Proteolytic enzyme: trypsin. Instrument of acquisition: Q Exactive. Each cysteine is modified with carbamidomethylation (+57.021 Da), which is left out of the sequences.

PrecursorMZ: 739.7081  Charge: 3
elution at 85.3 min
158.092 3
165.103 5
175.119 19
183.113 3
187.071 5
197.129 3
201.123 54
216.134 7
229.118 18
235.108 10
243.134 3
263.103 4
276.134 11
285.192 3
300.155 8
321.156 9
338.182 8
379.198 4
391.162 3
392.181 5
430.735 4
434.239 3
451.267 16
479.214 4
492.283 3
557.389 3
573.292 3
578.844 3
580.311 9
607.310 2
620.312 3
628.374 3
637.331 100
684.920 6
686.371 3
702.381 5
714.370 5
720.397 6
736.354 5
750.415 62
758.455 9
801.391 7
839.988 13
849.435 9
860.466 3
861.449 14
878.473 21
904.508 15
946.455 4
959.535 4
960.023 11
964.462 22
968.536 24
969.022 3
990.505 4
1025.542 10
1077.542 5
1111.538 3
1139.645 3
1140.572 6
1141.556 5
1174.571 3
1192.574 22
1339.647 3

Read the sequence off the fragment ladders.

The precursor, m/z 739.7081 with charge state 3+, has neutral mass 2216.102 Da.

Stepping through the y ions from the C-terminus, beginning from water plus a proton (19.018):
y1 175.119: +156.101 = R
y2 338.182: +163.063 = Y
y3 451.267: +113.085 = L/I
y4 580.311: +129.044 = E
y5 637.331: +57.020 = G
y6 750.415: +113.084 = L/I
y7 878.473: +128.058 = Q
y8 1025.542: +147.069 = F
y9 1140.572: +115.030 = D
From the final y ion to the full peptide (MH+): 1076.54 = residues not identified by this step

Here is the b series, read from the N-terminus and starting from a proton (1.007):
b2 229.118: +228.111 = a mass that would fit D + L/I, or E + V, or M + P
b3 392.181: +163.063 = Y
b4 479.214: +87.033 = S
b5 607.310: +128.096 = K
b6 720.397: +113.087 = L/I
b7 849.435: +129.038 = E
b8 964.462: +115.027 = D
b9 1077.542: +113.080 = L/I
b10 1192.574: +115.032 = D
b11 1339.647: +147.073 = F

These singly charged ions give only part of the sequence: [228.111 Da]YSKLEDLDFQLGELYR. Read L as L or I.

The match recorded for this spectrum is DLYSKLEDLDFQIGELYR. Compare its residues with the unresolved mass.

228.111 = DL (calculated 228.111)
Whole peptide: calculated 2216.100 Da, measured 2216.102.

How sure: very high, 99%
Fragment annotation: 175.119 is y1 | 338.182 is y2 | 451.267 is y3 | 580.311 is y4 | 637.331 is y5 | 750.415 is y6 | 878.473 is y7 | 1025.542 is y8 | 1140.572 is y9 | 229.118 is b2 | 392.181 is b3 | 479.214 is b4 | 607.310 is b5 | 720.397 is b6 | 849.435 is b7 | 964.462 is b8 | 1077.542 is b9 | 1192.574 is b10 | 1339.647 is b11 | 158.092 is y1-NH3 | 321.156 is y2-NH3 | 434.239 is y3-NH3 | 860.466 is y7-H2O | 861.449 is y7-NH3 | 430.735 is y7-H2O++ | 702.381 is b6-H2O | 946.455 is b8-H2O | 1174.571 is b10-H2O | 201.123 is a2 | 187.071 is int GE | 216.134 is int SK | 235.108 is int DF-CO | 243.134 is int LE | 263.103 is int DF | 276.134 is int FQ | 300.155 is int IGE | 379.198 is int YSK | 391.162 is int DFQ | 492.283 is int LYSK